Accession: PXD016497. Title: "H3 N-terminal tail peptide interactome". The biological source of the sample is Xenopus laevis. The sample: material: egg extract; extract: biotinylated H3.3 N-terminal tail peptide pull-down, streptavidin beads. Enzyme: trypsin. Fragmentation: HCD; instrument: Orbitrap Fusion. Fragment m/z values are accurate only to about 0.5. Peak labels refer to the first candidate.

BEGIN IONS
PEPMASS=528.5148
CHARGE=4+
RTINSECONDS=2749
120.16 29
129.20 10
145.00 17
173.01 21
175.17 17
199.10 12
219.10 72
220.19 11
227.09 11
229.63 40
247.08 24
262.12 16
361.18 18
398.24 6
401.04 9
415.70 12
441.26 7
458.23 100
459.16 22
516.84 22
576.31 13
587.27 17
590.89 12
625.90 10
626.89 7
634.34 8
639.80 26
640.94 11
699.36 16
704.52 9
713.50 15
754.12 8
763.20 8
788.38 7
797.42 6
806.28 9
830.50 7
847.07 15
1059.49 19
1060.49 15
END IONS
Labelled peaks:
175.17,y1
262.12,y2
361.18,y3
458.23,y4
229.63,y4^2
587.27,y5
1059.49,y9
797.42,y13^2
847.07,y14^2
247.08,b2
639.80,b11^2
713.50,b12^2
763.20,b13^2
441.26,y4-17
788.38,y13-18^2
704.52,b12-18^2
219.10,a2
459.16,y4 isotope
1060.49,y9 isotope
Peptide: FVTAVEMHHPEFVEPVSR - 0.99
Modifications: none
Formula: C96H143N25O27S
Monoisotopic mass: 2110.0306 Da
Error: -0.2 ppm
Explained intensity: 64%
Protein match: Glutathione S-transferase kappa (gstk1.L, A0A1L8FIX2)
Position in protein: 101-118
Observed mass: 2110.030 Da